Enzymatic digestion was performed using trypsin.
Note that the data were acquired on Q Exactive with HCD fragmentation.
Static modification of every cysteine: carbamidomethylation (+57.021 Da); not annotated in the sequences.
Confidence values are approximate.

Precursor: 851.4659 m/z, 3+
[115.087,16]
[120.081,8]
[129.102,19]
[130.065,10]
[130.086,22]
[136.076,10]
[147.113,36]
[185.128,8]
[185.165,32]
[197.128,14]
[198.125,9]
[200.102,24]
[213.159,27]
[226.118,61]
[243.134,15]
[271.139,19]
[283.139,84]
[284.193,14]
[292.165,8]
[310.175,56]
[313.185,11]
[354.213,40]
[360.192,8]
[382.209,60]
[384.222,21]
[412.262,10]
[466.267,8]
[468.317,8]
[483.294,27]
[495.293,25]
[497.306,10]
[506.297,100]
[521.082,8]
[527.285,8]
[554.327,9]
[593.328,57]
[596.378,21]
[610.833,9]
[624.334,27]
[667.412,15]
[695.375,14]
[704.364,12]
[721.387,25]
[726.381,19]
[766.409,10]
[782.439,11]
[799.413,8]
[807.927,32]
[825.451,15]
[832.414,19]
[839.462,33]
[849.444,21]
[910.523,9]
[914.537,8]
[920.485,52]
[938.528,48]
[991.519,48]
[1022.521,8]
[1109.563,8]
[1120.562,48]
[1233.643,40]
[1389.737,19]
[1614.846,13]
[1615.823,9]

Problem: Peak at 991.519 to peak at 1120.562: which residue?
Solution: Observed 129.043, residue mass 129.043, matched to glutamate (E).

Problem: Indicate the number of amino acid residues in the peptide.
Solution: It has 25 residues.

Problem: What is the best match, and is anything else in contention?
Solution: VIAQALADGVPQGVIEAAQQSPVYK
Estimated confidence: confident

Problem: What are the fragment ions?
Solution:
129.10,y1-18
130.09,y1-17
136.08,imm. Y
147.11,y1
185.13,int(IA)
185.17,a2
197.13,int(VP)
198.13,int(PQ-28)
200.10,int(AQ)
213.16,b2
226.12,int(PQ)
243.13,int(IE)
271.14,int(AQA)
283.14,int(PQG)
284.19,b3
292.17,y2-18
310.18,y2
313.19,int(IAQ)
360.19,int(PVY)
382.21,int(GVPQ)
384.22,int(IAQA)
466.27,b5-17
483.29,b5
495.29,int(PQGVI)
506.30,y4
593.33,y5
596.38,b6
624.33,int(PQGVIE)
667.41,b7
695.38,y13(2+)
704.36,y6-17
721.39,y6
782.44,b8
799.41,y15-17(2+)
807.93,y15(2+)
832.41,y7-17
839.46,b9
849.44,y7
920.49,y8
938.53,b10
991.52,y9
1120.56,y10
1233.64,y11
1389.74,y13
1614.85,y15

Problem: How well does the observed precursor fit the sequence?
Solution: Computed m/z 851.4621, giving +4.4 ppm error.

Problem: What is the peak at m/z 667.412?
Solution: m/z 667.412 is labelled b7, which refers to the first 7 residues (VIAQALA), charge 1+.

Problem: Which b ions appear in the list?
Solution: b2, b3, b5, b6, b7, b8, b9 and b10.